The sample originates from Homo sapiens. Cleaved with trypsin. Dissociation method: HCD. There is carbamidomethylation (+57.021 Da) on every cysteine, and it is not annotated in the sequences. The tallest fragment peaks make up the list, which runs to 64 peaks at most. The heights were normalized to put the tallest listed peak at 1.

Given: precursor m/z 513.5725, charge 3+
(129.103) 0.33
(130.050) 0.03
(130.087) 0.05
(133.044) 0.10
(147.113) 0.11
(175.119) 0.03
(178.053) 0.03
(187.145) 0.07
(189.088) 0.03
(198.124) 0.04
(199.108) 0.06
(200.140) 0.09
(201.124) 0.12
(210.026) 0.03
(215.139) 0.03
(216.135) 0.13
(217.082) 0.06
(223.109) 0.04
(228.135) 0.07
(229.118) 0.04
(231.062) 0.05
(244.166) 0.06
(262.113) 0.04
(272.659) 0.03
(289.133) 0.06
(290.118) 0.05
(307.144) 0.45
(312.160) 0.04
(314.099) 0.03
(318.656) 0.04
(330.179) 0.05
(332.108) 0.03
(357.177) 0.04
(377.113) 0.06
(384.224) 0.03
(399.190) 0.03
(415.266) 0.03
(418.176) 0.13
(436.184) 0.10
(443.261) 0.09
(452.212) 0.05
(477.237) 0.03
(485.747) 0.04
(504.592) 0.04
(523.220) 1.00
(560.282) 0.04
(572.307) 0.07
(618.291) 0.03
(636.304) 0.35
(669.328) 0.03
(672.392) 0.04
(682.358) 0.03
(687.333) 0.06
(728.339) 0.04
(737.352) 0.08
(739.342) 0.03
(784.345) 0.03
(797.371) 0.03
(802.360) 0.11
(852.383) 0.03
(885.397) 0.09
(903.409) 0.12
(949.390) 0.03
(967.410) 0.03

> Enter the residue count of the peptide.
13 residues in total.

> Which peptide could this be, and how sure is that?
SKNLEDDTLSECK - 0.99

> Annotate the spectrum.
129.103 (y1-H2O), 130.087 (y1-NH3), 133.044 (imm C(cam)), 147.113 (y1), 187.145 (TL-CO internal), 189.088 (DT-CO internal), 198.124 (b2-H2O), 199.108 (b2-NH3), 200.140 (NL-CO internal), 201.124 (LS internal), 215.139 (TL internal), 216.135 (b2), 217.082 (DT internal), 228.135 (NL internal), 231.062 (DD internal), 262.113 (y4++), 289.133 (y2-H2O), 290.118 (y2-NH3), 307.144 (y2), 314.099 (DDT-H2O internal), 318.656 (y5++), 330.179 (b3), 332.108 (DDT internal), 357.177 (NLE internal), 377.113 (SEC internal), 415.266 (a4), 418.176 (y3-H2O), 436.184 (y3), 443.261 (b4), 452.212 (b8++), 523.220 (y4), 572.307 (b5), 618.291 (y5-H2O), 636.304 (y5), 669.328 (b6-H2O), 687.333 (b6), 737.352 (y6), 784.345 (b7-H2O), 802.360 (b7), 852.383 (y7), 885.397 (b8-H2O), 903.409 (b8), 949.390 (y8-H2O), 967.410 (y8)

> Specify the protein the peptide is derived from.
Zinc finger protein 638 (ZNF638, Q14966), residues 641 to 653.